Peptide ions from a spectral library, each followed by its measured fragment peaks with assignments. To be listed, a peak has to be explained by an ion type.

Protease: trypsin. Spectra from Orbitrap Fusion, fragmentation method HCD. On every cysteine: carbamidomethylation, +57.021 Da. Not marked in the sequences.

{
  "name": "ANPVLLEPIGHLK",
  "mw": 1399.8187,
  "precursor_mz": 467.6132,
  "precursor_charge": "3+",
  "Mz": [129.102, 130.086, 147.113, 158.092, 169.061, 186.087, 260.197, 308.171, 310.212, 332.710, 423.296, 454.276, 518.309, 552.338, 567.360, 664.413, 775.445, 793.454, 906.537, 1019.620],
  "ab": [703, 387, 648, 192, 444, 509, 307, 179, 553, 436, 205, 478, 177, 232, 213, 999, 207, 190, 301, 426],
  "ion": ["y1-H2O", "y1-NH3", "y1", "a2", "b2-NH3", "b2", "y2", "internal IGH", "internal PVL", "y6^2", "internal PVLL", "y4", "internal PIGHL", "internal PVLLE", "y5", "y6", "y7-H2O", "y7", "y8", "y9"]
}
Assignment confidence: confident, 99%

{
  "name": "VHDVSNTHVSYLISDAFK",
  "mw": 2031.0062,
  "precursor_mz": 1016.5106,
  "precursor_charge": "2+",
  "Mz": [237.134, 274.102, 294.182, 352.161, 365.218, 451.230, 538.259, 680.361, 753.340, 943.453, 989.479, 1007.488, 1043.536, 1142.612, 1279.657, 1352.649, 1380.703, 1581.778, 1582.793],
  "ab": [816, 216, 285, 999, 324, 259, 189, 182, 299, 228, 214, 395, 576, 187, 421, 256, 193, 216, 273],
  "ion": ["b2", "internal SDA", "y2", "b3", "y3", "b4", "b5", "y6", "b7", "b17^2", "b9", "parent-H2O^2", "y9", "y10", "y11", "b12", "y12", "y14", "y14 isotope"]
}
Assignment confidence: confident, 99%

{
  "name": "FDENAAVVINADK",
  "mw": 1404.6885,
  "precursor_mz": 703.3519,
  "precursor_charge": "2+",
  "Mz": [129.102, 130.086, 147.113, 235.107, 257.124, 262.139, 263.102, 333.176, 392.145, 447.219, 560.302, 577.223, 659.371, 758.438, 829.475, 900.510, 1014.554],
  "ab": [854, 319, 676, 718, 223, 333, 968, 303, 227, 778, 791, 225, 994, 886, 999, 464, 236],
  "ion": ["y1-H2O", "y1-NH3", "y1", "a2", "internal NAA", "y2", "b2", "y3", "b3", "y4", "y5", "b5", "y6", "y7", "y8", "y9", "y10"]
}
Assignment confidence: confident, 99%

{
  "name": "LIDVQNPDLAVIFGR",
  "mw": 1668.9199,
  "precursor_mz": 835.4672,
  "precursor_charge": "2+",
  "Mz": [175.119, 187.107, 199.180, 201.123, 215.102, 227.175, 228.134, 229.118, 232.140, 233.165, 243.109, 261.159, 326.171, 328.186, 342.178, 342.202, 343.161, 379.208, 413.276, 441.271, 456.245, 457.204, 492.293, 569.328, 591.361, 662.398, 683.372, 775.481, 890.508, 987.560, 1084.572, 1101.603, 1211.648, 1212.636, 1229.661, 1328.728, 1443.754],
  "ab": [73, 152, 352, 46, 76, 176, 91, 56, 87, 42, 72, 35, 32, 44, 30, 561, 91, 159, 100, 64, 64, 36, 180, 37, 89, 123, 34, 224, 61, 999, 45, 444, 28, 106, 325, 61, 144],
  "ion": ["y1", "internal DV-CO", "a2", "internal ID-CO", "internal DV", "b2", "internal VQ", "internal ID", "y2", "internal IF-CO", "internal QN", "internal IF", "internal PDL", "internal IDV", "internal VQN", "b3", "internal DVQ", "y3", "a4", "b4", "internal IDVQ", "internal DVQN", "y4", "b5", "y5", "y6", "b6", "y7", "y8", "y9", "y10-NH3", "y10", "y11-H2O", "y11-NH3", "y11", "y12", "y13"]
}
Assignment confidence: confident, 99%